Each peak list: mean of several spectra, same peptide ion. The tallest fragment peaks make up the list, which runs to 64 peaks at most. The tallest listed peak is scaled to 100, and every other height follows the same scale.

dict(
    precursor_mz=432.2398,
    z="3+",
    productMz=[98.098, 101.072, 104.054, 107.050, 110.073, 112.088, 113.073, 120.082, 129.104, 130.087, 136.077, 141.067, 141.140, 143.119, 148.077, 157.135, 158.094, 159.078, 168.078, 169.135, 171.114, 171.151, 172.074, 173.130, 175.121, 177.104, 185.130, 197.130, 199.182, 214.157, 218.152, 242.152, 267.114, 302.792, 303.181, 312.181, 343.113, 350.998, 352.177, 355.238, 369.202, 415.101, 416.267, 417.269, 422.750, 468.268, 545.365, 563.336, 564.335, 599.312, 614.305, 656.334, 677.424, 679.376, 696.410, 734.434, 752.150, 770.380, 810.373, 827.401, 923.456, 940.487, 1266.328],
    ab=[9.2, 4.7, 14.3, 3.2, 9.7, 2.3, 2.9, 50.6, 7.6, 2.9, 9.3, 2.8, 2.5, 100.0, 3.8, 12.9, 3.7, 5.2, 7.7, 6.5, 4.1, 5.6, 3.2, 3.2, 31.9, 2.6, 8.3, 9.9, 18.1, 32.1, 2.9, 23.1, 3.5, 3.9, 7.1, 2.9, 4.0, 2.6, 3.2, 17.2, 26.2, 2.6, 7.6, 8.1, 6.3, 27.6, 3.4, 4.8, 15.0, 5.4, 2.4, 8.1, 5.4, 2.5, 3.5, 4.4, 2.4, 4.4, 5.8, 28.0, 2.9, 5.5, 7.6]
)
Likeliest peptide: (+57.02)-LAIIGNGMVGHR [99%]
PTMs: carbamidomethylation on the N-terminus | Theoretical neutral mass: 1293.6976 Da | Bond coverage: 11 of 11 | Taxon: Escherichia coli
Fragment matches: {"imm(M)": 104.054, "imm(H)": 110.073, "imm(R-NH3)": 112.088, "a1": 143.119, "int. AI-CO": 157.135, "y1-NH3": 158.094, "b1": 171.114, "int. GN": 172.074, "y1": 175.121, "int. AI": 185.130, "a2": 214.157, "b2": 242.152, "y2": 312.181, "y3-NH3": 352.177, "b3": 355.238, "y3": 369.202, "y4": 468.268, "y5": 599.312, "y6": 656.334, "b7-NH3": 679.376, "b7": 696.410, "y7": 770.380, "y8-NH3": 810.373, "y8": 827.401, "y9-NH3": 923.456, "y9": 940.487}

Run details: The origin of the sample is Escherichia coli. Fragmented by HCD.